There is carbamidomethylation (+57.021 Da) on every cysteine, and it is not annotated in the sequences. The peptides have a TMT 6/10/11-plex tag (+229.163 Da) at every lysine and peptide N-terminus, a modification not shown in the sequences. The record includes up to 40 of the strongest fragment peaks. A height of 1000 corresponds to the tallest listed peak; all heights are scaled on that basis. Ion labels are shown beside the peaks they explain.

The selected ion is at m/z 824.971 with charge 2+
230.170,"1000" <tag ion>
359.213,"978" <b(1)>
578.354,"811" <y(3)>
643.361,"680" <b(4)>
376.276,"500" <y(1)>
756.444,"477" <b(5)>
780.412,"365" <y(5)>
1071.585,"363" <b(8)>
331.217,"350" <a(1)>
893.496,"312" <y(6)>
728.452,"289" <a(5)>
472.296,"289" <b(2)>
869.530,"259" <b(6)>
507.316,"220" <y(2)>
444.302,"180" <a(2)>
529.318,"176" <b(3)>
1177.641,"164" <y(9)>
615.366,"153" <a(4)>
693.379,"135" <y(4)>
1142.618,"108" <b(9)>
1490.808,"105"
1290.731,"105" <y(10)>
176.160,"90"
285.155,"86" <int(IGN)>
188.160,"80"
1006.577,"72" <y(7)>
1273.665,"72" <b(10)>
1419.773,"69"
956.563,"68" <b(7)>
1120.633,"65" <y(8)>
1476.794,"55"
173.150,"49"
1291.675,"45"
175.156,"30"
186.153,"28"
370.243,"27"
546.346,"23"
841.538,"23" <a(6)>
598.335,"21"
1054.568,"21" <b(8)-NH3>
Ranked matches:
1. EIGNIISDAMK (99%)
Monoisotopic mass: 1647.9271 Da; Protein match: 60 kDa heat shock protein, mitochondrial (HSPD1, P10809); Location: 181-191; Measured neutral mass: 1647.927 Da; Residues the ladder does not order: none

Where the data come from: Origin (species): Homo sapiens. Sample details: material: lysate mix of HEK293, K-562, HepG2 cells and placenta; method: kinobeads pull-down, TMT labelled. Cleavage enzyme: trypsin.